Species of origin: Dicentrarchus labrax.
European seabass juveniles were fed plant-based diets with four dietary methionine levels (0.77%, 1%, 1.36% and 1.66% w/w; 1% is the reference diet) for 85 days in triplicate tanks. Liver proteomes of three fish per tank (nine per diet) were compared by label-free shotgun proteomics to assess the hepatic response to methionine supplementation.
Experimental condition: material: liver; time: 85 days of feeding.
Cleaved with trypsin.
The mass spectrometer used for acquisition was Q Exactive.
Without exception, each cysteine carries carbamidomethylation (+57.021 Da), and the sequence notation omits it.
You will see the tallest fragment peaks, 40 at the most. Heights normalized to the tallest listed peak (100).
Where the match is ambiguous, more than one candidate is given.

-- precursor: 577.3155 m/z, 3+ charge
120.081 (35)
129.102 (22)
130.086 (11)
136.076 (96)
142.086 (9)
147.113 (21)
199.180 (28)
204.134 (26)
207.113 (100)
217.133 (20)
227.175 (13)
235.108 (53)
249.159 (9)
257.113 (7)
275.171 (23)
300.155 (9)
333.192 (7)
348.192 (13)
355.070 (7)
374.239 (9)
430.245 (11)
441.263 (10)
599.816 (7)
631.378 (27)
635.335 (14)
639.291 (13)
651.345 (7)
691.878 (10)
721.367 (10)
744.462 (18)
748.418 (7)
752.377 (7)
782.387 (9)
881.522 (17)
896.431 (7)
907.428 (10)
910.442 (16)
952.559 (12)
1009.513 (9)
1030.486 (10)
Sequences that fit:
- AYLLADMAHISGLVAGK: very high
Calculated mass: 1728.9233 Da
Error: +0.8 ppm
Explained intensity: 73%
Cleavages seen: 12 of 16
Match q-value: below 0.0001
Species: Dicentrarchus labrax
Neutral mass: 1728.925 Da
Order not shown by the fragments: A1-Y2, D6-M7, S11-L13
Marked peaks:
ion	m/z
y1-H2O	129.10
y1-NH3	130.09
immonium Y	136.08
y1	147.11
internal LL-CO	199.18
y2	204.13
a2	207.11
internal LL	227.18
b2	235.11
y3	275.17
internal LAD	300.16
b3	348.19
y4	374.24
y9^2	441.26
y12^2	599.82
y7	631.38
y13^2	635.34
y14^2	691.88
y8	744.46
y15^2	748.42
y9	881.52
y10	952.56